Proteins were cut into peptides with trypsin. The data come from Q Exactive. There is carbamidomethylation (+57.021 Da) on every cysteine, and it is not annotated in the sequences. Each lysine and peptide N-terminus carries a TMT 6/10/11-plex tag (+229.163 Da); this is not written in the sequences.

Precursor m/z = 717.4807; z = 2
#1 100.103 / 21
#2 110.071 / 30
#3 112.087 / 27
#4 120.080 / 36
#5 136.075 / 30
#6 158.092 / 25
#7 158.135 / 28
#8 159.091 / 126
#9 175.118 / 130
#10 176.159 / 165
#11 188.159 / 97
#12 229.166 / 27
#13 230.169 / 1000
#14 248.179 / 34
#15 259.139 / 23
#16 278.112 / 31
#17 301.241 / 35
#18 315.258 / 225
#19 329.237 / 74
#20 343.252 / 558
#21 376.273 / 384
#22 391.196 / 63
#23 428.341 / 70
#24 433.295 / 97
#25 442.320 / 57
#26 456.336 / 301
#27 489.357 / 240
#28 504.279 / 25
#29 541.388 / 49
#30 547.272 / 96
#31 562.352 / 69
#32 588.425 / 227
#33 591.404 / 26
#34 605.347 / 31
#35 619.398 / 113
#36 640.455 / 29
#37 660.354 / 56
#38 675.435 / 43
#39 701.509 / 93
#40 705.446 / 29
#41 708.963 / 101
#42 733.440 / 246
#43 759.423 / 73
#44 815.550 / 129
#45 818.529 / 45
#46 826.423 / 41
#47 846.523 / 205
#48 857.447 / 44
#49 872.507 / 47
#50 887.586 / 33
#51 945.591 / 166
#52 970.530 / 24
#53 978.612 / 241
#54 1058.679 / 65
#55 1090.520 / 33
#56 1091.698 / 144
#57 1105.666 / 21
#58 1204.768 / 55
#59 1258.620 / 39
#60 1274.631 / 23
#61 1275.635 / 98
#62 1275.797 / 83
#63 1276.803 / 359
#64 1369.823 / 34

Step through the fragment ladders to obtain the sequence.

In neutral form, the 2+ precursor at m/z 717.4807 has a mass of 1432.947 Da.

y series from the C-terminal end, starting value H2O + H+ (19.018):
y1 376.273: +357.255 = K(+229.16)
y2 489.357: +113.084 = L/I
y3 588.425: +99.068 = V
y4 701.509: +113.084 = L/I
y5 815.550: +114.041 = N
y6 978.612: +163.062 = Y
y7 1091.698: +113.086 = L/I
From: last y ion; to: whole peptide (MH+); difference: 342.26 = L/I with the terminal +229.16

b ladder (N-terminus first), start = proton (1.007):
b1 343.252: +342.245 = L/I with the terminal +229.16
b2 456.336: +113.084 = L/I
b3 619.398: +163.062 = Y
b4 733.440: +114.042 = N
b5 846.523: +113.083 = L/I
b6 945.591: +99.068 = V
b7 1058.679: +113.088 = L/I
Delta (MH+ - H2O - last b): 357.26 = K(+229.16)

LIYNIVLK matches; calculated mass 1432.942 Da. The masses do not tell L from I, so that choice is not read from the ladders.

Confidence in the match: very strong
What each peak is: intact tag 230.169 | b1 343.252 | y1 376.273 | b2 456.336 | b4 733.440 | y6 978.612 | y2 489.357 | y3 588.425 | a1 315.258 | b5 846.523 | b6 945.591 | y7 1091.698 | y5 815.550 | b3 619.398 | precursor-NH3++ 708.963 | y4 701.509 | a2 428.341 | b7 1058.679 | IYN internal 391.196 | a5 818.529 | YN internal 278.112 | imm. Y 136.075 | a4 705.446 | a3 591.404 | IYNI internal 504.279